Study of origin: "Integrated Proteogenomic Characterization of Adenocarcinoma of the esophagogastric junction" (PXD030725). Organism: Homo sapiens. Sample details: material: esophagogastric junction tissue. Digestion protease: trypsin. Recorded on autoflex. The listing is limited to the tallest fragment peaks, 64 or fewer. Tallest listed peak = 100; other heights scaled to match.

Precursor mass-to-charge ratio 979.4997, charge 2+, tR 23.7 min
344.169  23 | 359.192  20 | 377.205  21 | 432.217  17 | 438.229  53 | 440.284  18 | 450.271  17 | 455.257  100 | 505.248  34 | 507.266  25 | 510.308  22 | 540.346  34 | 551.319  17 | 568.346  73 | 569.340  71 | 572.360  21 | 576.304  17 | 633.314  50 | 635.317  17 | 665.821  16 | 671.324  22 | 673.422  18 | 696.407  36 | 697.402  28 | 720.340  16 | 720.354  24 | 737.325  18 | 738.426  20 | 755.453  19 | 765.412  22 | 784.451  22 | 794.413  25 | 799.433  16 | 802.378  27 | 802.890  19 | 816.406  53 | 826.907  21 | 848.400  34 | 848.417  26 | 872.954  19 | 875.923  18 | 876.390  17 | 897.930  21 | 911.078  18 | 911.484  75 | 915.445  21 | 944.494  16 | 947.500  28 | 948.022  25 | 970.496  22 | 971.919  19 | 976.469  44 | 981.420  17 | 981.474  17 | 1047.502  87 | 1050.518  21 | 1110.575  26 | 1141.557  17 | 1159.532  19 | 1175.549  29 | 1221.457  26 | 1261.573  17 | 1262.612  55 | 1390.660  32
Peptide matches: {"AAAQLLQSQAQQSGAQQ(deam)TK": 0.35, "AAAQLLQSQAQQSGAQ(deam)QTK": 0.05}
These differ only in where the modification sits.
Interpreted peaks for the leading candidate: y3 = 377.21 | y5 = 576.30 | y6 = 633.31 | y7 = 720.35 | y8 = 848.42 | y9 = 976.47 | y10 = 1047.50 | y11 = 1175.55 | y12 = 1262.61 | y13 = 1390.66 | y16^2 = 872.95 | b5 = 455.26 | b6 = 568.35 | b7 = 696.41 | b9 = 911.48 | b11 = 1110.58 | y3-H2O = 359.19 | b5-NH3 = 438.23 | b6-NH3 = 551.32 | b8-H2O = 765.41 | precursor-H2O^2 = 970.50